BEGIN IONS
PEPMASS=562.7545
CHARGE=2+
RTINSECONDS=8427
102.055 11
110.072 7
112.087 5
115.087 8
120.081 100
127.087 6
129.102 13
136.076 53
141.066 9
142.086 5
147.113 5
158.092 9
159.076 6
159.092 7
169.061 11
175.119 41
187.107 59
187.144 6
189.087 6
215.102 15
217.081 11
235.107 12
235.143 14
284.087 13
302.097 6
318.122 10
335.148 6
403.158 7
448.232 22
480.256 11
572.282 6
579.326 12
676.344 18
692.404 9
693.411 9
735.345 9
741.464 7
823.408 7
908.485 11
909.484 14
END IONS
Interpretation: EGDFIDLC[+57.0215]R, probability 99%
Formula: C47H73N13O17S
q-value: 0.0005
Protein: Threonine--tRNA ligase (thrS, Q7WKF7)
Species: Bordetella bronchiseptica
Observed mass: 1123.494 Da
Residues the ladder does not order: E1-D3, I5-D6
Fragment ions:
a1 102.055
Imm-R-NH3 112.087
Imm-F 120.081
y1-NH3 158.092
a2 159.076
b2-H2O 169.061
y1 175.119
b3-H2O 284.087
b3 302.097
y2-NH3 318.122
y2 335.148
y3 448.232
y5 676.344
y6 823.408
Probably co-isolated: DVSEIVYAAR, charge 2, m/z 561.79; its peaks: b2 215.102, y4 480.256, y5 579.326, y6 692.404, y8 908.485

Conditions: The sample was prepared from Bordetella bronchiseptica. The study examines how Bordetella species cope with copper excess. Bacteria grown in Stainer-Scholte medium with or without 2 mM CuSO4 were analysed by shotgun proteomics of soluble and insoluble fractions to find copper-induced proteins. Sample details: material: cells; medium: Stainer-Scholte medium. Protease used: trypsin. Instrument used: Q Exactive.